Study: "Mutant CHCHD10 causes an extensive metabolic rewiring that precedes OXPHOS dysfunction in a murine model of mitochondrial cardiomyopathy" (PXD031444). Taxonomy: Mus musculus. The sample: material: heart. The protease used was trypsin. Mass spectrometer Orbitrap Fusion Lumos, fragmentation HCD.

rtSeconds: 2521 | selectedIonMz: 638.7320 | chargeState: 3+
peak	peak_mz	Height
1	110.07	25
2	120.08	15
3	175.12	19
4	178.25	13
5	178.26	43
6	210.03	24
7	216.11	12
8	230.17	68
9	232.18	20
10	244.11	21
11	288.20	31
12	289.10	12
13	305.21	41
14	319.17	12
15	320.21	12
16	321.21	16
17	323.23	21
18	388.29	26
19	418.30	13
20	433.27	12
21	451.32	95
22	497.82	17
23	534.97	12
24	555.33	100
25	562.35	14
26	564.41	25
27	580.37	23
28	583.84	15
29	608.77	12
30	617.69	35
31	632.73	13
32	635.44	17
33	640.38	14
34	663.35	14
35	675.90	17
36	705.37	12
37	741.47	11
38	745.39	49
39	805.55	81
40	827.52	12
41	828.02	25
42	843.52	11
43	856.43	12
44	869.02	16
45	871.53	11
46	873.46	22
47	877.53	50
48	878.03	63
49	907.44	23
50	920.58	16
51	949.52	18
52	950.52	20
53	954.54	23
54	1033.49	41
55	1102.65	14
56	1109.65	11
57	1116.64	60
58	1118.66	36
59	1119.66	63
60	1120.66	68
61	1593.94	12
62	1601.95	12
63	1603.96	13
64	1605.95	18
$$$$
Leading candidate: [TMTpro]-QK[TMTpro]EN[Deamidated]GLALK[TMTpro] (99%)
Modified residues: a TMTpro tag on the N-terminus, a TMTpro tag on K2, deamidation on N4 and a TMTpro tag on K9
Bonds covered: 7 of 8
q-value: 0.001
Protein: 4'-phosphopantetheine phosphatase (Pank4, Q80YV4)
Position in protein: 528-536
Organism: Mus musculus
Observed mass: 1913.174 Da
Order taken from the database: K2-E3
Peaks accounted for:
305.21,cleaved tag
433.27,b1
451.32,y1
497.82,b3(2+)
555.33,b4(2+)
564.41,y2
583.84,b5(2+)
632.73,prec-H2O(3+)
635.44,y3
640.38,b6(2+)
675.90,b7(2+)
741.47,y8(2+)
805.55,y5
920.58,y6
1109.65,b4